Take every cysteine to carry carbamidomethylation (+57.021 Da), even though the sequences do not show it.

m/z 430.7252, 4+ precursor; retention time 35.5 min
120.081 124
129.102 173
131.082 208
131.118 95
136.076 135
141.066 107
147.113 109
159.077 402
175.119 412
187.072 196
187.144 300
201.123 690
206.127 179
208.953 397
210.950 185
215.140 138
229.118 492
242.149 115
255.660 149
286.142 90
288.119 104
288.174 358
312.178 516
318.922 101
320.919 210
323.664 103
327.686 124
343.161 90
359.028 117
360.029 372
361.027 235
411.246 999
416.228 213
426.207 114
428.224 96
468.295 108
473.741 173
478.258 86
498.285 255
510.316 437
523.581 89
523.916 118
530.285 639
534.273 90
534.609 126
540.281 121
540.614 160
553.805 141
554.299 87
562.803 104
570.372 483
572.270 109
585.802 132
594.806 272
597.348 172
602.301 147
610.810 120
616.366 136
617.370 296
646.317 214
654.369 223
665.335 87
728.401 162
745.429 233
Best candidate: TGEVLHEVSNGSVVHR
Est. probability: 99%
Modifications: none
Calculated monoisotopic mass: 1718.8700 Da
Precursor error: +1.0 ppm
Share of listed intensity explained: 36%
Cleavages seen: 11 of 15
Protein's organism: Homo sapiens
Order not shown by the fragments: V4-L5, H6-V8, S9-N10
Matched peaks:
120.081 124 n/a
129.102 173 n/a
131.082 208 a2
131.118 95 n/a
136.076 135 n/a
141.066 107 b2-18
147.113 109 n/a
159.077 402 b2
175.119 412 y1
187.072 196 n/a
187.144 300 n/a
201.123 690 n/a
206.127 179 y3^2+
208.953 397 n/a
210.950 185 n/a
215.140 138 n/a
229.118 492 n/a
242.149 115 n/a
255.660 149 y4^2+
286.142 90 int(GEV)
288.119 104 b3
288.174 358 n/a
312.178 516 y2
318.922 101 n/a
320.919 210 n/a
323.664 103 n/a
327.686 124 y6^2+
343.161 90 n/a
359.028 117 n/a
360.029 372 n/a
361.027 235 n/a
411.246 999 y3
416.228 213 n/a
426.207 114 n/a
428.224 96 y8^2+
468.295 108 n/a
473.741 173 n/a
478.258 86 y13^3+
498.285 255 n/a
510.316 437 y4
523.581 89 n/a
523.916 118 n/a
530.285 639 n/a
534.273 90 n/a
534.609 126 n/a
540.281 121 y15^3+
540.614 160 y15^3+ M+1
553.805 141 n/a
554.299 87 n/a
562.803 104 n/a
570.372 483 n/a
572.270 109 n/a
585.802 132 n/a
594.806 272 n/a
597.348 172 y5
602.301 147 y11-17^2+
610.810 120 y11^2+
616.366 136 n/a
617.370 296 n/a
646.317 214 b13-18^2+
654.369 223 y6
665.335 87 n/a
728.401 162 n/a
745.429 233 n/a

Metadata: The sample is from Homo sapiens. Sample details: strain: U2OS; treatment: hydroxyurea; time: 2 h; extract: His10-SUMO-2 conjugate purification (denaturing). Cleavage enzyme: trypsin. Dissociation method: HCD.